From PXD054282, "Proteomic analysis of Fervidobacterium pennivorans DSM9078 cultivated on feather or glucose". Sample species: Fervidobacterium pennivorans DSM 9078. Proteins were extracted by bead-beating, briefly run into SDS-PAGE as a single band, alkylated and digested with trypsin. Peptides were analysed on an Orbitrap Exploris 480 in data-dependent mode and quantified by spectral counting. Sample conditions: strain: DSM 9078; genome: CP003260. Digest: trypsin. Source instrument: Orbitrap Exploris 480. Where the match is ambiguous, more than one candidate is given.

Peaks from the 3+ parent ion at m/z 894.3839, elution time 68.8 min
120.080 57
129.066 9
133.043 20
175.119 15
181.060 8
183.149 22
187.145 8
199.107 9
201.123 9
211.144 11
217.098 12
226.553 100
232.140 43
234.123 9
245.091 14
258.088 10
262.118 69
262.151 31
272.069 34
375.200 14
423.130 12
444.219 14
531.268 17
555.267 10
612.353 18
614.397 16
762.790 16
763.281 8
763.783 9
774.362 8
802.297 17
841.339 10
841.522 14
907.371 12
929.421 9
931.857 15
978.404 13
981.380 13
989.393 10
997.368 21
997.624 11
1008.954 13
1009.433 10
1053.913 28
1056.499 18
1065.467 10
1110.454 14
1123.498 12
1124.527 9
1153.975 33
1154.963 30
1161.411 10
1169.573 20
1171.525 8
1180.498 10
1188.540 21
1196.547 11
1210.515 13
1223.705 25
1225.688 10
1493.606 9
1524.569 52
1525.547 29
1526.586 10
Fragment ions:
y1 +R	175.119
y2 +G	232.140
y9	1161.411
y12 +PHE	1524.569
y12^2	762.790
y15^2 +SNH	931.857
y16^2 +M	997.368
y17^2 +I	1053.913
y18^2 +L	1110.454
y19^2 +S	1153.975
y20^2 +L	1210.515
b2 +FN	262.118
b3 +L	375.200
b2-NH3	245.091
b4-H2O	444.219
a2	234.123
immonium F	120.080
immonium C(cam)	133.043
Top candidate: FNLSLIMSNHPHEC[+57.0215]MYC[+57.0215]EADGR
Chance of being right: 0.90
Elemental formula: C112H169N33O36S4
Backbone bonds with an ion: 10 of 21
Protein's organism: Fervidobacterium pennivorans
Observed mass: 2680.130 Da
Residues the ladder does not order: F1-N2, S8-H10, P11-E13, C14-D20